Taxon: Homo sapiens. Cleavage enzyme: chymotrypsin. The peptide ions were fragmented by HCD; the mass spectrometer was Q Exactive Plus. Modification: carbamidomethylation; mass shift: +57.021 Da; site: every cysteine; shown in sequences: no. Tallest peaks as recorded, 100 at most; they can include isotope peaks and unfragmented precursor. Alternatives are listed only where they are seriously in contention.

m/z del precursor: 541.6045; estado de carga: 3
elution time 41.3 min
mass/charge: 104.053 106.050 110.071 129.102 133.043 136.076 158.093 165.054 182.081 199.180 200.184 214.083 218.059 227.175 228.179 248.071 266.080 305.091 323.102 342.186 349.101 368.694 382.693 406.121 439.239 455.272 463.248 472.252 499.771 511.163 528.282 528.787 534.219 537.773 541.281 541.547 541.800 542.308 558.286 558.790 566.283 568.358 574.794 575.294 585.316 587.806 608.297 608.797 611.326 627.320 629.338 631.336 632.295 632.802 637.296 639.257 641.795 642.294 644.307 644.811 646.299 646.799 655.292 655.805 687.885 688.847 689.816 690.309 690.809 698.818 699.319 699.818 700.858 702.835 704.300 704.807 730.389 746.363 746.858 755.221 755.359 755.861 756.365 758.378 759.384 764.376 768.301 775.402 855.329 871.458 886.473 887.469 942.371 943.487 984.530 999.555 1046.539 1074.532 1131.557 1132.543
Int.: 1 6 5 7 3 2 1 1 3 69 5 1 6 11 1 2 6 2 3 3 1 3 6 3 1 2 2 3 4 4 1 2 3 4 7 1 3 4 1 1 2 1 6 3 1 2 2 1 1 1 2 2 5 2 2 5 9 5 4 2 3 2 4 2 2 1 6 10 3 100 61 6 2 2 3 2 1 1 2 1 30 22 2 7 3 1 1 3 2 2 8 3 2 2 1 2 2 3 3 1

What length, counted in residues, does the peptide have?
15 amino acid residues.

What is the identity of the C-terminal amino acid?
S, that is, serine.

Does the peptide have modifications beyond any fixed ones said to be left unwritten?
No, nothing to report.

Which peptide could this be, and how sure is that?
LINARLSSEKGMGCS
Match confidence: 99%
Other contenders: none found

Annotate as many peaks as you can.
104.053 [immonium M] | 106.050 [y1] | 133.043 [immonium C(cam)] | 199.180 [a2] | 200.184 [a2 iso1] | 218.059 [internal GC] | 227.175 [b2] | 228.179 [b2 iso1] | 248.071 [y2-H2O] | 266.080 [y2] | 305.091 [y3-H2O] | 323.102 [y3] | 342.186 [internal NAR] | 349.101 [internal MGC] | 406.121 [internal GMGC] | 455.272 [internal INAR] | 511.163 [y5] | 568.358 [b5] | 639.257 [y6] | 641.795 [y12^2+] | 642.294 [y12^2+ iso1] | 689.816 [y13-H2O^2+] | 690.309 [y13-NH3^2+] | 690.809 [y13-NH3^2+ iso1] | 698.818 [y13^2+] | 699.319 [y13^2+ iso1] | 699.818 [y13^2+ iso2] | 746.363 [y14-H2O^2+] | 746.858 [y14-NH3^2+] | 755.359 [y14^2+] | 755.861 [y14^2+ iso1] | 756.365 [y14^2+ iso2] | 768.301 [y7] | 855.329 [y8] | 942.371 [y9]